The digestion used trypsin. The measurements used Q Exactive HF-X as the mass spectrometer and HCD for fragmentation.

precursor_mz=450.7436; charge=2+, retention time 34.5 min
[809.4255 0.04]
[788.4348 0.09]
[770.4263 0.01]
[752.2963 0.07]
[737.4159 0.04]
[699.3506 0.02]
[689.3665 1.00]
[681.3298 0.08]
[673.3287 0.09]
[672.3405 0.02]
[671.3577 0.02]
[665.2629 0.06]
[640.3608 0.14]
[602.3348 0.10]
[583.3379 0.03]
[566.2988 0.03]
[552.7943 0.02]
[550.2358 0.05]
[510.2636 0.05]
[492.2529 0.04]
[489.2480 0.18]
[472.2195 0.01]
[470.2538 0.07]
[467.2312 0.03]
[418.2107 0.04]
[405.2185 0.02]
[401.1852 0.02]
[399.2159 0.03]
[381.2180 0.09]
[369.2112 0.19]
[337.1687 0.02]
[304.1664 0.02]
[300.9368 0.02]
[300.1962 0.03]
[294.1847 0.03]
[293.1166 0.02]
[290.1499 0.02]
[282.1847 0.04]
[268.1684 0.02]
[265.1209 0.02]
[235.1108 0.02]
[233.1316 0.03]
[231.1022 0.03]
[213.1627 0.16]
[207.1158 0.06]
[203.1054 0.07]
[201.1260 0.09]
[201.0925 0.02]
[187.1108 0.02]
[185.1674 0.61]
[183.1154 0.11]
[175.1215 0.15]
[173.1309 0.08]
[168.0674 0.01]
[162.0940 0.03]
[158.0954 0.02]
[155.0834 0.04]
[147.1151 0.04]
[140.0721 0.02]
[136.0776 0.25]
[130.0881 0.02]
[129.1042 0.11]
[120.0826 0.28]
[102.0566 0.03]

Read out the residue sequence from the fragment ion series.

Precursor m/z = 450.7436, charge = 2+, neutral mass = 899.473 Da.

y series, C-terminal end first, starting from the mass of water plus a proton (19.018):
y1 175.1215: +156.1037 = R
y3 399.2159: +224.0944 = maybe H + S; order not shown
y4 470.2538: +71.0379 = A
y5 583.3379: +113.0841 = L/I
y6 640.3608: +57.0229 = G
y7 737.4159: +97.0551 = P
Delta mass, final y ion to intact peptide (MH+): 163.06 = Y

Combined: YPGLA[224.0944 Da]R. These steps give only the mass of each gap. L stands for leucine or isoleucine, which have the same mass.

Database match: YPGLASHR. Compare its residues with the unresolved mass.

224.0944 Da is SH, whose residues add up to 224.091.
Its calculated mass is 899.461 Da, and the precursor gives 899.473.

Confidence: secure, 99%
Assignments:
y1 175.1215
y3 399.2159
y4 470.2538
y5 583.3379
y6 640.3608
y7 737.4159
y7^2 369.2112
y1-17 158.0954
a2 233.1316
imm. Y 136.0776